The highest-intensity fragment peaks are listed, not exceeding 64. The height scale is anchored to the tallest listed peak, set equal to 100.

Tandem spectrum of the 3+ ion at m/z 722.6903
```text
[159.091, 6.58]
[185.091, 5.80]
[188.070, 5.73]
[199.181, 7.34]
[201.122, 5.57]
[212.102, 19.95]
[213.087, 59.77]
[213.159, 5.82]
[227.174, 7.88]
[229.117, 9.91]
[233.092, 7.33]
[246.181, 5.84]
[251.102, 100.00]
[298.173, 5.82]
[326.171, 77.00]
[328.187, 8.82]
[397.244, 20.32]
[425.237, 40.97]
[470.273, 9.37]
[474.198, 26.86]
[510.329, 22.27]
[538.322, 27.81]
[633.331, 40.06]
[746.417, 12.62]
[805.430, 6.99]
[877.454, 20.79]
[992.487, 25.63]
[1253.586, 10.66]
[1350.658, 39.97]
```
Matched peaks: 185.091 internal PD-CO, 201.122 internal DL-CO, 212.102 internal PN, 213.087 internal PD, 213.159 internal LV, 229.117 internal DL, 246.181 y2, 251.102 a2, 326.171 internal PDL, 328.187 internal DLV, 425.237 internal PDLV, 470.273 y4, 474.198 internal PNFD, 538.322 internal PDLVL, 633.331 y5, 746.417 y6, 877.454 y7, 992.487 y8, 1253.586 y10, 1350.658 y11
Hits:
  DYPDLVLPNFDMLYSHVK - 0.90
PTMs: none
Theoretical neutral mass: 2165.0503 Da
Explained intensity: 86%
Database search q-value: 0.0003
From protein: Exportin-5 (Xpo5, Q924C1)
Species: Mus musculus
Precursor neutral mass: 2165.049 Da
Order not fixed by the main ion series: D1-L7, N9-F10, S15-H16, V17-K18

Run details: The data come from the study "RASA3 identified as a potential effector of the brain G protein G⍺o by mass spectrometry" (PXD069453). In terms of species, the sample is from Mus musculus. Conditions of this sample: material: whole brain lysate immunoprecipitate; treatment: anti-Gαo IP, GDP; dose: 100 µM nucleotide; extract: gel plug in-gel tryptic digest. The digesting enzyme was trypsin. The spectra were recorded on Q Exactive Plus.